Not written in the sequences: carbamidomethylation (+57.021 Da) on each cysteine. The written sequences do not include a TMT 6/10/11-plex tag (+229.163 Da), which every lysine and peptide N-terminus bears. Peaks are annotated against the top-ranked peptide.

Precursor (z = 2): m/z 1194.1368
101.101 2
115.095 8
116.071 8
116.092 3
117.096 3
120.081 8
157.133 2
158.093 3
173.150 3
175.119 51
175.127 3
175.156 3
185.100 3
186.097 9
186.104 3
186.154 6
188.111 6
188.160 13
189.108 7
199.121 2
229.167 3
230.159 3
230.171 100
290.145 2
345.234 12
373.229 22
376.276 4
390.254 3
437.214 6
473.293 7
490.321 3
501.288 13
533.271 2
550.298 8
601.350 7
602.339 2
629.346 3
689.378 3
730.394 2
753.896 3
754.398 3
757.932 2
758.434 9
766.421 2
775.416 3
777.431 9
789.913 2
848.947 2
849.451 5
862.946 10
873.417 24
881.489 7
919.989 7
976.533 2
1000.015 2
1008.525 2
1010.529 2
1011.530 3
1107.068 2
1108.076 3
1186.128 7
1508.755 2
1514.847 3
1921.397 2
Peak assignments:
  175.119 y1
  290.145 y2
  437.214 y3
  550.298 y4
  881.489 y7
  1010.529 y8
  1514.847 y10
  757.932 y10^2
  373.229 b1
  501.288 b2
  629.346 b3
  873.417 b5
  689.378 b7^2
  753.896 b8^2
  862.946 b10^2
  158.093 y1-NH3
  533.271 y4-NH3
  345.234 a1
  473.293 a2
  601.350 a3
  120.081 immonium F
  230.171 cleaved tag
  754.398 b8^2 iso1
  1011.530 y8 iso1
Putative peptide: E(me)QQEDFKEAFLLFDR
Confidence: highly likely, 90%
Could also be: none found
Mods: methylation on E1
Elemental formula: C104[13C]8H169N23[15N]2O32
Cleavages seen: 11 of 14
From protein: Myosin light chain 1/3, skeletal muscle isoform (Myl1, P05977)
Observed mass: 2386.259 Da
Order not fixed by the main ion series: E4-D5, F6-K7, A9-F10

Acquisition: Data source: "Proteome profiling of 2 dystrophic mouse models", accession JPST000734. The biological material was derived from Mus musculus. Sample conditions: strain: C57BL/6 background; material: tibialis anterior muscle; health: mixed: healthy and Duchenne muscular dystrophy models; time: 80 weeks of age; multiplexed genotypes: wild type, mdx, mdx52 (3 mice each); fraction: IEF fraction 38. For digestion, trypsin was used. Precursors were fragmented using HCD; instrument: Q Exactive.